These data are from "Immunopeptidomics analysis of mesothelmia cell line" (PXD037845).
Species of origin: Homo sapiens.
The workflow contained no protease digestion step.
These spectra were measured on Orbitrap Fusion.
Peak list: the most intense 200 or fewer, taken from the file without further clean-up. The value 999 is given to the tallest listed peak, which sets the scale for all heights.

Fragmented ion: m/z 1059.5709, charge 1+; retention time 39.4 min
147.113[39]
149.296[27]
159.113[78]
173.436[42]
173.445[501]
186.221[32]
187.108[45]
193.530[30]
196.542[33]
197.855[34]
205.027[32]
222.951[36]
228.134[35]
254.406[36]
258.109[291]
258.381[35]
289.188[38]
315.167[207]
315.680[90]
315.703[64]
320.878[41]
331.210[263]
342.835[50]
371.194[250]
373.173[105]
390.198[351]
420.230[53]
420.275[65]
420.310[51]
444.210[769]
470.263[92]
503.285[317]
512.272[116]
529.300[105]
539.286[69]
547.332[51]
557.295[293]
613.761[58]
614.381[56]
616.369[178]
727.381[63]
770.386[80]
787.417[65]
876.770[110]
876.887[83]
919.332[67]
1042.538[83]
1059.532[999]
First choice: SVQELINEK
Assignment confidence: 0.99
Elemental formula: C45H78N12O17
Calculated monoisotopic mass: 1058.5608 Da
Mass error: +2.7 ppm
Intensity explained: 48%
Bond coverage: 6 of 8
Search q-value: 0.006
Protein match: TRPM8 channel-associated factor 1 (TCAF1, Q9Y4C2)
Protein positions: 737-745
Residues whose order the peaks leave open: S1-V2, N7-E8
Fragment ions:
y1: 147.113
a2: 159.113
b2: 187.108
VQ internal: 228.134
QE internal: 258.109
b3: 315.167
QEL internal: 371.194
y3: 390.198
b4: 444.210
VQEL internal: 470.263
y4: 503.285
a5: 529.300
b5-H2O: 539.286
b5: 557.295
y5: 616.369
prec-NH3: 1042.538